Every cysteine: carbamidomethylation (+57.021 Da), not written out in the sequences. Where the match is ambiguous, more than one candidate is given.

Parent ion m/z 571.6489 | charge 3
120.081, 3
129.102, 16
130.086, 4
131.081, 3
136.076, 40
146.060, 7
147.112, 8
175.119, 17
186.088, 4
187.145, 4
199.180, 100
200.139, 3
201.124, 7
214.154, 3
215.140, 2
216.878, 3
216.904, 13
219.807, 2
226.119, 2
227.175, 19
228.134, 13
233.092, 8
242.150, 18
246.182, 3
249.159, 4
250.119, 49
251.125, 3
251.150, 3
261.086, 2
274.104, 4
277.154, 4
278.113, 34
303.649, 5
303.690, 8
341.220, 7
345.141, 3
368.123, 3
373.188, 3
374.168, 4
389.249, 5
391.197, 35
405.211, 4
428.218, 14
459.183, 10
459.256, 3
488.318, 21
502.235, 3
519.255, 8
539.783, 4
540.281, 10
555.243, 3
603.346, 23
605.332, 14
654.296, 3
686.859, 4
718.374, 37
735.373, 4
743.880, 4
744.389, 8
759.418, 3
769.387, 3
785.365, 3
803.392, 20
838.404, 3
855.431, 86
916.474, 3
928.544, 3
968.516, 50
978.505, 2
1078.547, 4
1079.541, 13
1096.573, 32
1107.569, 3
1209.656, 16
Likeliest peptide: LINYLQIHDDVTLR [99%]
Modified residues: none
Elemental formula: C77H125N21O23
Monoisotopic mass: 1711.9257 Da
Precursor error: -0.5 ppm
Explained intensity: 80%
Bond coverage: 11 of 13
Neutral mass: 1711.925 Da
Residues whose order the peaks leave open: T12-L13
Fragment matches: 199.18 is a2; 855.43 is y7; 968.52 is y8; 250.12 is int NY-CO; 136.08 is Y immonium; 718.37 is y6; 391.20 is int INY; 278.11 is int NY; 1096.57 is y9; 603.35 is y5; 488.32 is y4; 227.18 is b2; 242.15 is int LQ; 175.12 is y1; 1209.66 is y10; 605.33 is y10^2+; 428.22 is y7^2+; 228.13 is int IN; 1079.54 is y9-NH3; 540.28 is y9-NH3^2+; 519.26 is int NYLQ; 201.12 is int VT; 341.22 is b3; 389.25 is y3; 249.16 is int YL-CO; 686.86 is y11^2+; 743.88 is y12^2+; 187.15 is int TL-CO; 539.78 is y9-H2O^2+; 277.15 is int YL; 405.21 is int YLQ; 735.37 is y12-NH3^2+; 251.15 is int IH; 838.40 is y7-NH3; 214.15 is int LQ-CO; 200.14 is int IN-CO; 368.12 is int HDD; 215.14 is int TL

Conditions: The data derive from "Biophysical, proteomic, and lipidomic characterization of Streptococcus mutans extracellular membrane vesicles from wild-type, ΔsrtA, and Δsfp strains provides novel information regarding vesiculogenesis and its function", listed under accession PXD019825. Derived from Streptococcus mutans serotype C. Sample details: material: cytoplasmic membrane; medium: Terleckyj defined medium; genotype: wild type. The sample was digested using trypsin. Measured on Q Exactive HF.